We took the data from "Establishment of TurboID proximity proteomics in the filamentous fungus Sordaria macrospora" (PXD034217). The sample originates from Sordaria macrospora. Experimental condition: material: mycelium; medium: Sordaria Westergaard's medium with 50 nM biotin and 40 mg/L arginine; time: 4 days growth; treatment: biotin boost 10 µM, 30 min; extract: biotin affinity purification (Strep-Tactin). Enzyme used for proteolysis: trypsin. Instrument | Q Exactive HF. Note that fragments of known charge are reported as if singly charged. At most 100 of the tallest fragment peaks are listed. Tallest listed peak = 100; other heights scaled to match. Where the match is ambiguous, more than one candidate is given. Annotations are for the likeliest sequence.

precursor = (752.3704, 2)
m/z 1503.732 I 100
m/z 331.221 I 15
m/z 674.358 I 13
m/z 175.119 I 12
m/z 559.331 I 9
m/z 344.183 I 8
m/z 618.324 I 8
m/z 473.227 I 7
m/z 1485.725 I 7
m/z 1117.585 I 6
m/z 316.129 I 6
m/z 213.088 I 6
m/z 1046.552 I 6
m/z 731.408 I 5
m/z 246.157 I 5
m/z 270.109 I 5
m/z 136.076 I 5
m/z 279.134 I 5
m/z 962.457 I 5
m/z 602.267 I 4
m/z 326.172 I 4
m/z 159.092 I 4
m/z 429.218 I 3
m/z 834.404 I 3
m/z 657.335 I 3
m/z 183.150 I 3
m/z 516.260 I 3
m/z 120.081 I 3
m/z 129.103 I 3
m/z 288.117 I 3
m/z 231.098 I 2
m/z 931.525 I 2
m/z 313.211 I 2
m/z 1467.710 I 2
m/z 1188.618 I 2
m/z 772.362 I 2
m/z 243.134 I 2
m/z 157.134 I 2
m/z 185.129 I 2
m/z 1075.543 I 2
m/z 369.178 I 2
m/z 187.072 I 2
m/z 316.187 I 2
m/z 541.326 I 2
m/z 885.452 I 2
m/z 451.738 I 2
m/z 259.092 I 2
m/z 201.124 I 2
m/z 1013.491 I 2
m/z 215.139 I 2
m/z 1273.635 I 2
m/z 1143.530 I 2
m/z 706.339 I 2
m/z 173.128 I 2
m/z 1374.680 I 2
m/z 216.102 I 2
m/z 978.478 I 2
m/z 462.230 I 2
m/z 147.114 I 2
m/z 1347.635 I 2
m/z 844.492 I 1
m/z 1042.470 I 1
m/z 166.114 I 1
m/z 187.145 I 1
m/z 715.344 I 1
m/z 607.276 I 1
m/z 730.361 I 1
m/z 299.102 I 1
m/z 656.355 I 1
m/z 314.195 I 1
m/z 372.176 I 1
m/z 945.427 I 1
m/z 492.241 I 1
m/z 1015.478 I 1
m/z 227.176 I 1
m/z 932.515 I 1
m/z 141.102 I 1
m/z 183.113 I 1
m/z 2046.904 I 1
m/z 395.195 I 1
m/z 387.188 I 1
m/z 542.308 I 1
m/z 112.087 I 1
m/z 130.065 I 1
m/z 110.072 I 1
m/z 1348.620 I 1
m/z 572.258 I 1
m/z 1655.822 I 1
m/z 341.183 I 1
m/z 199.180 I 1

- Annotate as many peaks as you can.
  1503.732 = precursor; 331.221 = y(2); 674.358 = y(5); 175.119 = y(1); 559.331 = y(4); 344.183 = b(3); 473.227 = b(4); 213.088 = b(2)-H2O; 602.267 = b(5); 326.172 = b(3)-H2O; 429.218 = y(3)-NH3; 657.335 = y(5)-NH3; 516.260 = y(8)++; 231.098 = b(2); 313.211 = y(2)-H2O; 772.362 = y(6)-NH3; 316.187 = a(3); 541.326 = y(4)-H2O; 885.452 = y(7)-NH3; 451.738 = y(7)++; 1013.491 = y(8)-H2O; 1273.635 = y(10); 1143.530 = y(9)-NH3; 1374.680 = y(11); 715.344 = b(6); 656.355 = y(5)-H2O; 314.195 = y(2)-NH3; 372.176 = LEE internal; 395.195 = y(6)++; 542.308 = y(4)-NH3; 112.087 = imm. R-NH3

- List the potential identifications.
  [Acetyl]-STLEELDDLDRR (confident)

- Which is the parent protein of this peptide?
  26S proteasome regulatory subunit 6A (SMACR_07333, A0A8S8ZH55), residues 2 to 13.